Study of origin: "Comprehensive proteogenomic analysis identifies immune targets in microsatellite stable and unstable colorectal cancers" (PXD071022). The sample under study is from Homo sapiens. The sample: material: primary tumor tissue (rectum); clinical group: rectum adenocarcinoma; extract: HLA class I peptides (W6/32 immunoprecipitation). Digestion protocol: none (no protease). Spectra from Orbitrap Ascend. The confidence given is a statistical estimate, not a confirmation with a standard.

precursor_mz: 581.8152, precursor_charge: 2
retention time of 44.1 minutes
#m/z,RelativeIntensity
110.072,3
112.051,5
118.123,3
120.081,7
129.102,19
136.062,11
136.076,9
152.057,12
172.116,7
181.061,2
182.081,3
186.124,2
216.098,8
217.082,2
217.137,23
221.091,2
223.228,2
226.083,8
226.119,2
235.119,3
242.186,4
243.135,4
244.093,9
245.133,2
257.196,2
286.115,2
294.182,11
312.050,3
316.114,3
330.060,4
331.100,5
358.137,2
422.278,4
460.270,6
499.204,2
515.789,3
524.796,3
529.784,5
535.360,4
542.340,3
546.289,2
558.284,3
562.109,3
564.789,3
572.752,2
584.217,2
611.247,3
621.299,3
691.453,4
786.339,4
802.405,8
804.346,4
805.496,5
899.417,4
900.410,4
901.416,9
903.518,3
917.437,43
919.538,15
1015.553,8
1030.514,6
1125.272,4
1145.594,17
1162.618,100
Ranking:
1. NENNGVLKKF | 99%
PTMs: none; Elemental formula: C51H83N15O16; Calculated mass: 1161.6142 Da; Explained intensity: 41%; Bond coverage: 7 of 9; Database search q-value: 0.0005; Measured neutral mass: 1161.616 Da
Ions assigned: 120.081 = F immonium; 216.098 = a2; 226.083 = b2-H2O; 244.093 = b2; 294.182 = y2; 358.137 = b3; 422.278 = y3; 460.270 = y8++; 515.789 = y9-H2O++; 524.796 = y9++; 535.360 = y4; 611.247 = b6-NH3; 691.453 = y6; 805.496 = y7; 919.538 = y8; 1162.618 = precursor